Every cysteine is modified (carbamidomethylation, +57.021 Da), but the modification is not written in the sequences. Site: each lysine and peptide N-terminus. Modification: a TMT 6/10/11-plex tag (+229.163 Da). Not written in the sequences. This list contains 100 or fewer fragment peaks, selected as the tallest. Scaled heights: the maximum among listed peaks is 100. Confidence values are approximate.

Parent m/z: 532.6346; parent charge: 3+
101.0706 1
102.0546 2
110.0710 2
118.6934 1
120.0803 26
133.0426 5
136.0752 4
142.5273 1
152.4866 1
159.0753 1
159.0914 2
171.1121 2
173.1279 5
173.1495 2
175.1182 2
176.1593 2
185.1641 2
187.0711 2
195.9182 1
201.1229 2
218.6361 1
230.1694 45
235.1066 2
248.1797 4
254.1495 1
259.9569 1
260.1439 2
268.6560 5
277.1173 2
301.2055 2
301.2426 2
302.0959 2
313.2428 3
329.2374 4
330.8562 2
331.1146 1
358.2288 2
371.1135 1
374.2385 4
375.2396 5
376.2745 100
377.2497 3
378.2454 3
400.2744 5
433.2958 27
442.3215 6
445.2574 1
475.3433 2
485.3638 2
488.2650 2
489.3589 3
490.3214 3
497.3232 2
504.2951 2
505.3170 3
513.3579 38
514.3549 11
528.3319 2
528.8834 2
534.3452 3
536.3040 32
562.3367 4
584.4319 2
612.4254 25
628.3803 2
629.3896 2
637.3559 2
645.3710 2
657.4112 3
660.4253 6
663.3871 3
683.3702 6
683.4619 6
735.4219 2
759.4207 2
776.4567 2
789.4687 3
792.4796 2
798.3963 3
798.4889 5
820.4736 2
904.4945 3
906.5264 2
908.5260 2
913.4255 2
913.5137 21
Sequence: VIAVADDFCK (99%)
Molecular formula: C66[13C]8H120N14[15N]2O20S | Calculated mass: 1594.8795 Da | Mass error: +1.6 ppm | Intensity explained: 66% | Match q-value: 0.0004 | Protein match: EMAP like 4 (EML4, A0ABI7Z535) | Species: Felis catus | Observed mass: 1594.882 Da | Residues the ladder does not order: none
Marked peaks:
120.0803  F immonium
133.0426  C(cam) immonium
159.0753  internal-AD-CO
171.1121  internal-AV
187.0711  internal-AD
230.1694  intact tag
260.1439  y2-NH3(2+)
268.6560  y2(2+)
301.2426  a1
302.0959  internal-ADD
329.2374  b1
376.2745  y1
442.3215  b2
485.3638  a3
513.3579  b3
536.3040  y2
584.4319  a4
612.4254  b4
683.3702  y3
683.4619  b5
798.3963  y4
798.4889  b6
913.4255  y5
913.5137  b7

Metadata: The sample material stems from Felis catus. The sample: material: kidney cortex. Proteolysis: trypsin. Instrument for these spectra: Orbitrap Fusion Lumos.